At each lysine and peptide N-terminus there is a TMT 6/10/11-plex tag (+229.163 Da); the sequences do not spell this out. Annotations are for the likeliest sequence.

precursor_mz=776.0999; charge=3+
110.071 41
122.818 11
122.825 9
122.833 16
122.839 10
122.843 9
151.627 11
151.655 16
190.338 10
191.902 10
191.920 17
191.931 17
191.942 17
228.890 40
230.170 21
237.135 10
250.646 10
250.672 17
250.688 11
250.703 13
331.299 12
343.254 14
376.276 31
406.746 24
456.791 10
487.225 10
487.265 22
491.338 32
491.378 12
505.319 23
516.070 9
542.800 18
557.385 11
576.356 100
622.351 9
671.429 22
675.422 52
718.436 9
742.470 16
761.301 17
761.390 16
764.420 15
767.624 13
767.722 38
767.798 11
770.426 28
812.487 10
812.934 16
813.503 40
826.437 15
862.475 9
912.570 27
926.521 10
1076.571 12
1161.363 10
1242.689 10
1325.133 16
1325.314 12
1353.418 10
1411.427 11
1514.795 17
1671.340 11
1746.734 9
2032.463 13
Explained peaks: 110.071 is imm. H, 230.170 is cleaved tag, 237.135 is internal HV, 343.254 is b1, 376.276 is y1, 406.746 is y5^2, 505.319 is y2, 542.800 is y8^2, 557.385 is b3, 576.356 is y3, 671.429 is b4, 675.422 is y4, 742.470 is b5, 770.426 is parent-NH3^3, 812.487 is y5, 813.503 is b6, 826.437 is b14^2, 912.570 is b7, 926.521 is y6, 1242.689 is b10, 1514.795 is b13
Candidate sequences:
#1 LTLNAAVTNDASNHVAEK, 99%
PTMs: only the fixed ones
Molecular formula: C94[13C]8H170N26[15N]2O33
Matched intensity: 47%
Backbone bonds with an ion: 13 of 17
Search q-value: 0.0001
Order not shown by the fragments: T2-L3, T8-D10, A11-S12

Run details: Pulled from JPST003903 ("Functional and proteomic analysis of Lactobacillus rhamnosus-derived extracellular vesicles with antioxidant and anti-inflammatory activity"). Taxonomy: Lacticaseibacillus rhamnosus. Conditions of this sample: strain: BS-Pro-8 (KCTC 15876BP); material: bacterial vesicles (extracellular vesicles and cell-derived vesicles, pooled); method: TMT 6-plex, nano-LC C18, Orbitrap Exploris 480; tmt channels: extracellular vesicles and cell-derived vesicles. Digestion of the proteins employed trypsin. Precursor fragmentation: HCD.